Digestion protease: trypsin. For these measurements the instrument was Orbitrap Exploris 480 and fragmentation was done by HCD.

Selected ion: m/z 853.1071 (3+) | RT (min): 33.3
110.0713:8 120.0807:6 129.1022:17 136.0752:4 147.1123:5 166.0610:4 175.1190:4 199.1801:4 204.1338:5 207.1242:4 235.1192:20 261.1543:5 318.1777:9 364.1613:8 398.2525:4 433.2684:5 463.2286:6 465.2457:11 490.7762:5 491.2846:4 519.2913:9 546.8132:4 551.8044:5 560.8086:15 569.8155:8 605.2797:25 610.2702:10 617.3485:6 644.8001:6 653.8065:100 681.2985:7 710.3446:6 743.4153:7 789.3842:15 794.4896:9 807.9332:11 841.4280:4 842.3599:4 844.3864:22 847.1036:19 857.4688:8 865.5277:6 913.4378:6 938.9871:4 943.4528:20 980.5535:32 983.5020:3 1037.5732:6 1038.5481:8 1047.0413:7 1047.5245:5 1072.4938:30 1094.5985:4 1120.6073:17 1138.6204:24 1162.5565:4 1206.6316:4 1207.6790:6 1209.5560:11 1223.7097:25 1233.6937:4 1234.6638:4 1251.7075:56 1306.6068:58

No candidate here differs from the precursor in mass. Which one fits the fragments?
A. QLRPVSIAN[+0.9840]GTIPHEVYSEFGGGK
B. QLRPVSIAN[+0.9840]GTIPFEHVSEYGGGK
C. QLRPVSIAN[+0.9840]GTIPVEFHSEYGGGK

A: QLRPVSIAN[+0.9840]GTIPHEVYSEFGGGK. b and y ions matched: 29 for A, 21 for B and 21 for C.

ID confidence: 0.98
What each peak is: 653.8065 = y_12(2+), 1306.6068 = y_12, 1251.7075 = b_12, 980.5535 = b_9, 1072.4938 = y_10, 605.2797 = y_11(2+), 1223.7097 = a_12, 1138.6204 = b_11, 844.3864 = y_8, 943.4528 = y_9, 235.1192 = internal PH, 847.1036 = parent-18(3+), 1120.6073 = b_11-18, 129.1022 = y_1-18, 560.8086 = b_11-18(2+), 789.3842 = y_15(2+), 1209.5560 = y_11, 465.2457 = y_5, 807.9332 = b_15(2+), 519.2913 = b_10(2+), 318.1777 = y_4, 794.4896 = b_7, 569.8155 = b_11(2+), 110.0713 = H immonium, 857.4688 = b_16(2+), 364.1613 = internal PHE, 1047.0413 = b_19(2+), 743.4153 = b_14(2+), 463.2286 = y_9-18(2+), 710.3446 = y_13(2+), 644.8001 = y_12-18(2+), 865.5277 = b_8, 120.0807 = F immonium, 617.3485 = b_12-18(2+), 1037.5732 = b_10, 261.1543 = y_3, 147.1123 = y_1, 490.7762 = b_9(2+), 204.1338 = y_2, 433.2684 = b_8(2+), 207.1242 = internal PH-28, 398.2525 = b_3, 136.0752 = Y immonium, 1233.6937 = b_12-18